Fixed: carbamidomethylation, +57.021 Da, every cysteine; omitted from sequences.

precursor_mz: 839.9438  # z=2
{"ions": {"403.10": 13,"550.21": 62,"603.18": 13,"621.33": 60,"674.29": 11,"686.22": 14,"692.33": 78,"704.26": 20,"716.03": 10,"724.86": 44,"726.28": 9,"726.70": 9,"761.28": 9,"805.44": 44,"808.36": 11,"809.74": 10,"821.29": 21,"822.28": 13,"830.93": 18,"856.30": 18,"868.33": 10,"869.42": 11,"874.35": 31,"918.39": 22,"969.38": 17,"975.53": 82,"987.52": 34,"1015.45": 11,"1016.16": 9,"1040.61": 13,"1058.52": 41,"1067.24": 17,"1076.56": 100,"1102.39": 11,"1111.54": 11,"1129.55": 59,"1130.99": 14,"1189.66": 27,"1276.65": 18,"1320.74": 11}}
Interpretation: TEQMLTGLIAAFLDR 99%
Mods: none
Monoisotopic mass: 1677.8760 Da
Matched intensity: 84%
Bonds covered: 11 of 14
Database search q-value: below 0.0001
Measured neutral mass: 1677.873 Da
Fragment matches: 403.10 is y3 | 550.21 is y4 | 603.18 is b5 | 621.33 is y5 | 674.29 is y6-H2O | 686.22 is b6-H2O | 692.33 is y6 | 704.26 is b6 | 716.03 is y13-H2O^2 | 724.86 is y13^2 | 761.28 is b7 | 805.44 is y7 | 830.93 is parent-H2O^2 | 856.30 is b8-H2O | 874.35 is b8 | 918.39 is y8 | 969.38 is b9-H2O | 975.53 is y9 | 987.52 is b9 | 1058.52 is b10 | 1076.56 is y10 | 1111.54 is b11-H2O | 1129.55 is b11 | 1189.66 is y11 | 1276.65 is b12 | 1320.74 is y12

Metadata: The sample analysed here came from Rhizobium cf. leguminosarum. Experimental condition: material: whole cell lysate; treatment: sulfoquinovose. Cleavage enzyme: trypsin. Fragmentation: CID; instrument: LTQ Orbitrap Elite. Fragments were measured at unit resolution, so match them within 0.5 m/z.